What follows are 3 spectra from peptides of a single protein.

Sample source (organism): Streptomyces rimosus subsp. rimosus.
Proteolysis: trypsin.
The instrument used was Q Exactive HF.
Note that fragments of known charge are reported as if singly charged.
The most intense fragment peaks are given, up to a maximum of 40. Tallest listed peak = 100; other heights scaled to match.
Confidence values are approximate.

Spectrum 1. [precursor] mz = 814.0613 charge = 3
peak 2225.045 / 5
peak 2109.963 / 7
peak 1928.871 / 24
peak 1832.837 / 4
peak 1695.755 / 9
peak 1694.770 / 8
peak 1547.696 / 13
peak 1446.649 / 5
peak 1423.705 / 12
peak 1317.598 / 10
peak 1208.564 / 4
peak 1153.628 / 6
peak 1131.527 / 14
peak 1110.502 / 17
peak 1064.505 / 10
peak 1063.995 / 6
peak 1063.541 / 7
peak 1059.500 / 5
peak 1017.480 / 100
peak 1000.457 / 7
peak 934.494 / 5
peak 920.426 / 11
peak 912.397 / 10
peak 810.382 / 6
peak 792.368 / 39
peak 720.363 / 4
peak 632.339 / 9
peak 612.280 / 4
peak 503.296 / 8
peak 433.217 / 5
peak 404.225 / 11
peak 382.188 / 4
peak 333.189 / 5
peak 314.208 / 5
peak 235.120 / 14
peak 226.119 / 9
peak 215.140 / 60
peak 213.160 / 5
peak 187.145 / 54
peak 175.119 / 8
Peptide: TLVPTPHFTEWNPQC(cam)EVAGTR
Probability correct: 99%
Fragment ions:
m/z 175.119: y1 +R
m/z 333.189: y3 +GT
m/z 404.225: y4 +A
m/z 503.296: y5 +V
m/z 632.339: y6 +E
m/z 792.368: y7 +C(cam)
m/z 920.426: y8 +Q
m/z 1017.480: y9 +P
m/z 1131.527: y10 +N
m/z 1317.598: y11 +W
m/z 1446.649: y12 +E
m/z 1547.696: y13 +T
m/z 1694.770: y14 +F
m/z 1928.871: y16 +PH
m/z 1063.995: y18 2+ +PT
m/z 215.140: b2 +TL
m/z 314.208: b3 +V
m/z 1423.705: b12
m/z 1000.457: y9-NH3
m/z 2109.963: y18-NH3
m/z 187.145: a2
m/z 213.160: int(LV)
m/z 226.119: int(PQ)
m/z 235.120: int(PH)
m/z 382.188: int(PHF)
m/z 612.280: int(PHFTE)
m/z 1064.505: y18 2+ isotope

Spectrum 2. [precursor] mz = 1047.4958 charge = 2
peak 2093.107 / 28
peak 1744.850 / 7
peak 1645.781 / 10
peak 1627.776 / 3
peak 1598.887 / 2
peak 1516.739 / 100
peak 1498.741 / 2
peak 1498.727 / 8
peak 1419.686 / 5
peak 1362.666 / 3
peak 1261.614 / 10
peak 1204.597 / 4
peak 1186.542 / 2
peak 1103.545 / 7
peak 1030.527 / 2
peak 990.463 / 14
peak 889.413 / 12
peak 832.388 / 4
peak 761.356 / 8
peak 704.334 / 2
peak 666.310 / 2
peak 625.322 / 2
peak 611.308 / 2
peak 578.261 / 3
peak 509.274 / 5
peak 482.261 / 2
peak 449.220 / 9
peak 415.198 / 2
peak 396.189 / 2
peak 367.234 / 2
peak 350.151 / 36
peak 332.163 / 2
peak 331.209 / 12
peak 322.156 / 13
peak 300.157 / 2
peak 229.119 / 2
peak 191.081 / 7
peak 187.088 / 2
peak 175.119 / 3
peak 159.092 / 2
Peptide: YWVEPGTGTLTGAGGGSGDGVR
Probability correct: 99%
Fragment ions:
m/z 175.119: y1 +R
m/z 331.209: y3 +GV
m/z 704.334: y8
m/z 761.356: y9 +G
m/z 832.388: y10 +A
m/z 889.413: y11 +G
m/z 990.463: y12 +T
m/z 1103.545: y13 +L
m/z 1204.597: y14 +T
m/z 1261.614: y15 +G
m/z 1362.666: y16 +T
m/z 1419.686: y17 +G
m/z 1516.739: y18 +P
m/z 1645.781: y19 +E
m/z 1744.850: y20 +V
m/z 350.151: b2 +YW
m/z 449.220: b3 +V
m/z 578.261: b4 +E
m/z 1498.727: y18-H2O
m/z 1627.776: y19-H2O
m/z 322.156: a2
m/z 229.119: int(VE)
m/z 415.198: int(WVE)
m/z 159.092: imm(W)

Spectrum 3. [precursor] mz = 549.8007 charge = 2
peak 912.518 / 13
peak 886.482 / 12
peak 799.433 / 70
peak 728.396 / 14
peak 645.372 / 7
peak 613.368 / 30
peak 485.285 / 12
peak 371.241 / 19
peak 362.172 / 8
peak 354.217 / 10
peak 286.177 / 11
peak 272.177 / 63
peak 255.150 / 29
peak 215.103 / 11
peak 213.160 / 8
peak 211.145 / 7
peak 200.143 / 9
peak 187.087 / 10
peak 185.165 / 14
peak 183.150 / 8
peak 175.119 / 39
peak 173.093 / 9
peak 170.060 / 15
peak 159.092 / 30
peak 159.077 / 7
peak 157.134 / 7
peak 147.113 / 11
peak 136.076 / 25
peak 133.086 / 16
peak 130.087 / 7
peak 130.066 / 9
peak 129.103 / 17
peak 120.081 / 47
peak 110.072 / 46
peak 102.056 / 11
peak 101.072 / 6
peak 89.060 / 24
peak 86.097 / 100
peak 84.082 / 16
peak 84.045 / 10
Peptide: WIADLEPVR
Probability correct: 99%
Fragment ions:
m/z 175.119: y1 +R
m/z 371.241: y3 +PV
m/z 613.368: y5 +LE
m/z 728.396: y6 +D
m/z 799.433: y7 +A
m/z 912.518: y8 +I
m/z 354.217: y3-NH3
m/z 272.177: a2
m/z 84.045: imm(E-H2O)
m/z 86.097: imm(L/I)
m/z 102.056: imm(E)
m/z 159.092: imm(W)

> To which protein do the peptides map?
Phthiocerol/phenolphthiocerol synthesis polyketide synthase type I PpsE (ppsE3, A0ABY3ZBR3).